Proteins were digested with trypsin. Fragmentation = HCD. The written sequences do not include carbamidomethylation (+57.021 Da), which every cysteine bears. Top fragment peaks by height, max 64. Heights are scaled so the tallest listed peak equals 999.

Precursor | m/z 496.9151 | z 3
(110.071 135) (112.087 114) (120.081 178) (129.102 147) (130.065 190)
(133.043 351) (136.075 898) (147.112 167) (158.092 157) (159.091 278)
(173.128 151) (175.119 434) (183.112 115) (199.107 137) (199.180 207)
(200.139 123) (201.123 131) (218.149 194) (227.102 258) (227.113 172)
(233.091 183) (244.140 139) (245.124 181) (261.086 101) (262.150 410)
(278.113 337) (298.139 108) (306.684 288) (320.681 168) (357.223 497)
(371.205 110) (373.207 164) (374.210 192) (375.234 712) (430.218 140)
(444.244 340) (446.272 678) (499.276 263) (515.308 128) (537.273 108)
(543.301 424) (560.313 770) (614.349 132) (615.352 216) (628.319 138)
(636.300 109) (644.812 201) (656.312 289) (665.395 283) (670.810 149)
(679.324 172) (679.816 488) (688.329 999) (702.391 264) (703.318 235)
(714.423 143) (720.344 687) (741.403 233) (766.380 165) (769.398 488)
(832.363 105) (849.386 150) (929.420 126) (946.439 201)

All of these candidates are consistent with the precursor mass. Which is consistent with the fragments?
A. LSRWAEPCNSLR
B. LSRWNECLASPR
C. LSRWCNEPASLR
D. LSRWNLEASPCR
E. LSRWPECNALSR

Candidate E: LSRWPECNALSR. Matching the b and y ions to the spectrum gives 9 for A, 7 for B, 9 for C, 7 for D and 16 for E.

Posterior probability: 99%
Peak identities:
m/z 175.119: y1
m/z 262.150: y2
m/z 375.234: y3
m/z 446.272: y4
m/z 560.313: y5
m/z 720.344: y6
m/z 849.386: y7
m/z 946.439: y8
m/z 644.812: y10++
m/z 688.329: y11++
m/z 201.123: b2
m/z 357.223: b3
m/z 543.301: b4
m/z 320.681: b5++
m/z 769.398: b6
m/z 929.420: b7
m/z 158.092: y1-NH3
m/z 244.140: y2-H2O
m/z 245.124: y2-NH3
m/z 703.318: y6-NH3
m/z 832.363: y7-NH3
m/z 636.300: y10-NH3++
m/z 679.324: y11-H2O++
m/z 679.816: y11-NH3++
m/z 183.112: b2-H2O
m/z 173.128: a2
m/z 515.308: a4
m/z 741.403: a6
m/z 199.107: int. PE-CO
m/z 227.102: int. PE
m/z 430.218: int. SRW
m/z 112.087: R-NH3 immonium
m/z 133.043: C(cam) immonium
m/z 159.091: W immonium